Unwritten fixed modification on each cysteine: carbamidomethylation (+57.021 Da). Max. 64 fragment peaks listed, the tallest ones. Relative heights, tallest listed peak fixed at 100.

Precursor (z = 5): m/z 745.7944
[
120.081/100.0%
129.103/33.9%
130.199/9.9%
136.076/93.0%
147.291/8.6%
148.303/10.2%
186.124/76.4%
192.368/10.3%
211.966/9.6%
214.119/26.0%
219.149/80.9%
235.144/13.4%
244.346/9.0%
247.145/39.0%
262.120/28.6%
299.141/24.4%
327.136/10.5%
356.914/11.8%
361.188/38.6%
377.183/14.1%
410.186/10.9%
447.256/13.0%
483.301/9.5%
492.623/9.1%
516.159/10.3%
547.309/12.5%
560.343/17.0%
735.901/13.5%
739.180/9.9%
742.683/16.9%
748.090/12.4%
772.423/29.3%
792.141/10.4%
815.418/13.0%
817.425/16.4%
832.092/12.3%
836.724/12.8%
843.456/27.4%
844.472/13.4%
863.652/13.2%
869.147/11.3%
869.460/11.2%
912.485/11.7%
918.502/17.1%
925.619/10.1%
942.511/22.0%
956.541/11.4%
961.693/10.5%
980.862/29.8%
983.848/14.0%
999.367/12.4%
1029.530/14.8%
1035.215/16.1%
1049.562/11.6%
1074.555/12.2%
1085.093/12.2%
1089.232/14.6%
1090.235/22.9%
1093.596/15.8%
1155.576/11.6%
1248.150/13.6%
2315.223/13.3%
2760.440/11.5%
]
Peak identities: 120.081 imm(F), 136.076 imm(Y), 219.149 a(2), 186.124 int NV-CO, 247.145 b(2), 361.188 b(3), 772.423 y(7), 262.120 int FN, 843.456 y(8), 214.119 int NV, 299.141 int YY-CO, 942.511 y(24)^3, 560.343 y(5), 1093.596 y(10), 1089.232 y(27)^3, 377.183 int NVY, 447.256 y(4), 547.309 y(10)^2, 956.541 y(9), 869.147 y(22)^3, 327.136 int YY
Top candidate: VFNVYYNGYYVEKKFSKEFLIHIAPDLKNSV
Match confidence: 90%
Molecular formula: C179H262N40O47 | Error: +0.4 ppm | Bonds covered: 11 of 30 | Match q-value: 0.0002 | Precursor neutral mass: 3723.936 Da

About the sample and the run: Digestion protease: Asp-N. Mass spectrometer: Orbitrap Exploris 480. Fragmentation method: HCD.